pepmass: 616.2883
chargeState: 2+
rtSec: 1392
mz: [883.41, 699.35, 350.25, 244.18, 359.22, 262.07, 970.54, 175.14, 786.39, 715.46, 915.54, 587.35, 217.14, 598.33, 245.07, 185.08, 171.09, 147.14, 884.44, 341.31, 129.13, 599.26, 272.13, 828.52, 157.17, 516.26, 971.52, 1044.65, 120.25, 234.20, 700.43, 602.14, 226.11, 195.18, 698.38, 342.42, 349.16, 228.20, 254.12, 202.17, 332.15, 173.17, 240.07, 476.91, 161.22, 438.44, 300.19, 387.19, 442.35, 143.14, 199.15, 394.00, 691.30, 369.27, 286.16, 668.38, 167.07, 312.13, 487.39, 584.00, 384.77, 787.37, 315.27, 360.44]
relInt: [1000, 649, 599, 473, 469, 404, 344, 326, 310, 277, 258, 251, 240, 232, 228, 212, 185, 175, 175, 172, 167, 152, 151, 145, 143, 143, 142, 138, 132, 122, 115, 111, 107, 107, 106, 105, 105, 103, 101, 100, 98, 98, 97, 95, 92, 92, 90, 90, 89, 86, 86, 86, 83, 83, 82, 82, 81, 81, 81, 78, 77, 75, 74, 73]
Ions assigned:
y1 +R	175.14
y2 +P	272.13
y3 +S	359.22
y6 +PQD	699.35
y6^2+	350.25
y7 +S	786.39
y8 +P	883.41
y8^2+	442.35
y9 +S	970.54
b2 +FN	262.07
b3 +S	349.16
y1-18	157.17
y2-18	254.12
y7-18^2+	384.77
b2-18	244.18
b3-17	332.15
b5-17	516.26
a2	234.20
y6 isotope	700.43
y7 isotope	787.37
y8 isotope	884.44
y9 isotope	971.52
ID: FNSPSPQDSPR (firm)
Modified residues: none
Chemical formula: C52H78N16O19
Monoisotopic mass: 1230.5629 Da
Mass error: -0.7 ppm
Intensity explained: 53%
Cleavages seen: 7 of 10
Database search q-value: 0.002
Measured neutral mass: 1230.562 Da
Residues whose order the peaks leave open: F1-N2, P6-D8

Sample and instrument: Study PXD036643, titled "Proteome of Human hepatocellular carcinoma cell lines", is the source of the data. The sample is from Homo sapiens. Digested with trypsin. Precursors were fragmented using HCD; instrument: Q Exactive HF. The fragment scans are low resolution (about ±0.5 m/z).